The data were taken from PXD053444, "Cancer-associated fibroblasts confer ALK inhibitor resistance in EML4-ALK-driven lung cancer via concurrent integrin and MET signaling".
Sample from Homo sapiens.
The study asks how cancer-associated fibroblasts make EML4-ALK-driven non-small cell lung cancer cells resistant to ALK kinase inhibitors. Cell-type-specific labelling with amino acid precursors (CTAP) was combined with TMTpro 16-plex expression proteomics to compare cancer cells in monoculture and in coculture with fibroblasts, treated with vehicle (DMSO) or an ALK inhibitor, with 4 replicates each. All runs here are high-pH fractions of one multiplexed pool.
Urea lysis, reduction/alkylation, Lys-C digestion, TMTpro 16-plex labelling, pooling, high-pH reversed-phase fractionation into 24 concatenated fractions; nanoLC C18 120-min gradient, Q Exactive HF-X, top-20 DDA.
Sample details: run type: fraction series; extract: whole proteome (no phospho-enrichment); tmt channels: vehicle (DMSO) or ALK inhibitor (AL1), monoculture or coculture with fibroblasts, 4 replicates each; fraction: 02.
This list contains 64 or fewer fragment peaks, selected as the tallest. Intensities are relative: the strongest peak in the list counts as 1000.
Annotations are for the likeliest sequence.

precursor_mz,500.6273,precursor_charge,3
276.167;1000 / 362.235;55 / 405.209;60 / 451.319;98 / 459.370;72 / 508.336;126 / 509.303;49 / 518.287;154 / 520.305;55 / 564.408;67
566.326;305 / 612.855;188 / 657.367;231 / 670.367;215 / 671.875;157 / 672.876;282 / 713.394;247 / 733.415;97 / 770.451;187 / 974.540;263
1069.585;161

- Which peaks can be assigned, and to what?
  276.167: y2 +TR
405.209: y3 +E
518.287: y4 +L
362.235: b1 +(tmtpro)-G
509.303: b2 +F
566.326: b3 +G
713.394: b4 +F
612.855: b8++
657.367: y5-NH3
770.451: y6-NH3
974.540: y8-NH3

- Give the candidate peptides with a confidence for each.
  (tmtpro)-GFGFIRLETR
How sure: 0.99

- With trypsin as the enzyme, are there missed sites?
  Missed sites: 1, after R6.